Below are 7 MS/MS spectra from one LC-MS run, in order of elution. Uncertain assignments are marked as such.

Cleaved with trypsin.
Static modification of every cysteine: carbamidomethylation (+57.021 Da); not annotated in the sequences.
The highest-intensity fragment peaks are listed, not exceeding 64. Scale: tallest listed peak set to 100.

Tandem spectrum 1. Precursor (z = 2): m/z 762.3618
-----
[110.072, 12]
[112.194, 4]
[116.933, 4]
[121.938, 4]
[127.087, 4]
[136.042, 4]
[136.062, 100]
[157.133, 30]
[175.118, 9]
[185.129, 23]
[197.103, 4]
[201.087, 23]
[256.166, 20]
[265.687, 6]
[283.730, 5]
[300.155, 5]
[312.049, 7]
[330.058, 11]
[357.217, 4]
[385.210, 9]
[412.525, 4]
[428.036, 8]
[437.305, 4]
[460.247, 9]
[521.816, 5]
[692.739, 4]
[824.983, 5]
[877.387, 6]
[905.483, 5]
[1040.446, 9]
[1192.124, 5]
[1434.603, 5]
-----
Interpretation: ALAEVYACADGQQK (high)
Monoisotopic mass: 1522.7086 Da
Neutral mass: 1522.709 Da
Assignments:
* 157.133 = a2
* 185.129 = b2
* 256.166 = b3
* 300.155 = internal-AEV
* 385.210 = b4
* 460.247 = y4
* 877.387 = y8
* 1040.446 = y9

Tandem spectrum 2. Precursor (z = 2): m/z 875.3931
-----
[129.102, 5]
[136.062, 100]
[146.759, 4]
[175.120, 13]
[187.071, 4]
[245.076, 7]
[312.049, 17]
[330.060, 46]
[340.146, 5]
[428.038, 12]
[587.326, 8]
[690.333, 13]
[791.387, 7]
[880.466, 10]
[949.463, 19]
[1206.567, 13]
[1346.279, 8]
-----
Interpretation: EDIDAEQSATGELSER (high)
Monoisotopic mass: 1748.7701 Da
Neutral mass: 1748.772 Da
Assignments:
* 175.120 = y1
* 245.076 = b2
* 340.146 = b3-H2O
* 690.333 = y6
* 791.387 = y7
* 949.463 = y9
* 1206.567 = y11

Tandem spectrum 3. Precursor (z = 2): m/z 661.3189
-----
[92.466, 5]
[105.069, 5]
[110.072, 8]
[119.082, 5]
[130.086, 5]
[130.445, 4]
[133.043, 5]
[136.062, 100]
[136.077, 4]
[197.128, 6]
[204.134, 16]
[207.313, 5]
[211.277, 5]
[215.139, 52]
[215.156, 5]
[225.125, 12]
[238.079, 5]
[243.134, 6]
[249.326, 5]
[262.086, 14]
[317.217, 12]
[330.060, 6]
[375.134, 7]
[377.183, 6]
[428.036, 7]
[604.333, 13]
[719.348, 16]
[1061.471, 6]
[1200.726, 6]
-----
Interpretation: ELTCVDSAELGK (high)
Monoisotopic mass: 1320.6231 Da
Neutral mass: 1320.623 Da
Assignments:
* 130.086 = y1-NH3
* 133.043 = Imm-C(cam)
* 204.134 = y2
* 215.139 = a2
* 225.125 = b2-H2O
* 243.134 = b2
* 317.217 = y3
* 375.134 = internal-CVD
* 604.333 = y6
* 719.348 = y7

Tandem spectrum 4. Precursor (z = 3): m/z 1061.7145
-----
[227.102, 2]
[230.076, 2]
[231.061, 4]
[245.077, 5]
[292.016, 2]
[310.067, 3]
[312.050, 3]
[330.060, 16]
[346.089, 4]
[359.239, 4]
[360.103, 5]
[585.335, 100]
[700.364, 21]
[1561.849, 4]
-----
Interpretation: DDDEDEDEDEDADDNSDDDNSIDPELAR (low)
Neutral mass: 3182.122 Da
Assignments:
* 227.102 = internal-PE
* 230.076 = internal-DN
* 231.061 = b2
* 245.077 = internal-DE
* 346.089 = b3
* 359.239 = y3
* 360.103 = internal-DDE
* 585.335 = y5
* 700.364 = y6

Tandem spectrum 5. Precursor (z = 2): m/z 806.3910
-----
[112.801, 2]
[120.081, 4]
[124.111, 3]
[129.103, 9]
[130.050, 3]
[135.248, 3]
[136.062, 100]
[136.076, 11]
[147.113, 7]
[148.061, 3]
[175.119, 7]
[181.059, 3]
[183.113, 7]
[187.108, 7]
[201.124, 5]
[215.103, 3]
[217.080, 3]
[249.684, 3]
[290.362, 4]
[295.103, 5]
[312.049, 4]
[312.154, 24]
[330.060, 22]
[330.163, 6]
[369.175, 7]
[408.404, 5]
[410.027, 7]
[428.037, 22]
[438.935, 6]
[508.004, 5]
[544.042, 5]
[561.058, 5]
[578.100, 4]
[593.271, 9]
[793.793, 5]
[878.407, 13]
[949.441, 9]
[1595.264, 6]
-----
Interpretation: LSELGYAAVDDETTK (high)
Monoisotopic mass: 1610.7675 Da
Neutral mass: 1610.767 Da
Assignments:
* 129.103 = y1-H2O
* 136.076 = Imm-Y
* 147.113 = y1
* 183.113 = b2-H2O
* 201.124 = b2
* 312.154 = b3-H2O
* 330.163 = b3
* 593.271 = y5
* 878.407 = y8
* 949.441 = y9

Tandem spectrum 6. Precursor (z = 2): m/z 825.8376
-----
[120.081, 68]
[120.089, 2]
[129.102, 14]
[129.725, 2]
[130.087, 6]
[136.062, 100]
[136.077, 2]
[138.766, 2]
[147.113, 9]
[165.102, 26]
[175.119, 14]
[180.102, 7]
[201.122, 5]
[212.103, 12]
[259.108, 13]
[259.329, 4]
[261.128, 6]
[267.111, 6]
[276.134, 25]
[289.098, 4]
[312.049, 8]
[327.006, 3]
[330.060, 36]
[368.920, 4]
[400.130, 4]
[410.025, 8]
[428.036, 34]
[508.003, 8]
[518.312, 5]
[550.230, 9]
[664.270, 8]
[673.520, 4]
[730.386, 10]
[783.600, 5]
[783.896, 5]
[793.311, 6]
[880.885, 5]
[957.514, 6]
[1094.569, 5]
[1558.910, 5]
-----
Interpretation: FQQCFFENCQDK (high)
Monoisotopic mass: 1649.6603 Da
Neutral mass: 1649.661 Da
Assignments:
* 120.081 = Imm-F
* 129.102 = y1-H2O
* 130.087 = y1-NH3
* 147.113 = y1
* 259.108 = b2-NH3
* 276.134 = b2
* 550.230 = y4
* 664.270 = y5
* 793.311 = y6

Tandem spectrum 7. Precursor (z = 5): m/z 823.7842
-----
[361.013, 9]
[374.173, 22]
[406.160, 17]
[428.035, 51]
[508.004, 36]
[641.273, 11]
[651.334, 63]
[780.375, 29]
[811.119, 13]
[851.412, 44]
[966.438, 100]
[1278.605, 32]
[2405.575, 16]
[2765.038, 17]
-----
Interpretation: LMEIAQQQHAQQQTAGADASANNAKDDDVVDAEFEEVK (very low); alternatively LMEIAQQQHAQQQAGSADAQASNAKDDDVVDAEFEEVK (very low); alternatively LMEIAQQQHAQQQAGSAEASANNAKDDDVVDAEFEEVK (very low)
Another sequence also explains some of the peaks.
Neutral mass: 4113.885 Da
Assignments for the leading candidate:
* 374.173 = b3
* 406.160 = internal-EFE
* 651.334 = y5
* 780.375 = y6
* 851.412 = y7
* 966.438 = y8